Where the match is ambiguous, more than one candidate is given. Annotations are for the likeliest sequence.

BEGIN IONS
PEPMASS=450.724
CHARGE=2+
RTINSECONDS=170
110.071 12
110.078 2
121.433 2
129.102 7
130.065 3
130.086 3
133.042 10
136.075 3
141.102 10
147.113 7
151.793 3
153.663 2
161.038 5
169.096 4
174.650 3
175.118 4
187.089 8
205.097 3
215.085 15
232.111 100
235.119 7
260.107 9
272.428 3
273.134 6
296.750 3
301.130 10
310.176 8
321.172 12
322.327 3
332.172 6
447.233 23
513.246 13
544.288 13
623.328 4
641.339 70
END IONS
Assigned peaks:
y1 +K 147.113
y2 +Y 310.176
y3 +H 447.233
y4 +P 544.288
y5 +P 641.339
y5^2 321.172
b2 +C[Carbamidomethyl]V 260.107
y1-H2O 129.102
y1-NH3 130.086
a1 133.042
a2 232.111
int PH 235.119
int HY-CO 273.134
int HY 301.130
int PPH 332.172
immonium H 110.071
immonium Y 136.075
Shortlist:
* C[Carbamidomethyl]VPPHYK - 99%
Molecular formula: C41H61N11O10S
Theoretical neutral mass: 899.4324 Da
Matched intensity: 77%
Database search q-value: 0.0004
Measured neutral mass: 899.433 Da

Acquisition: The sample: material: cells. Protease: trypsin. The measurements were made on Orbitrap Fusion Lumos.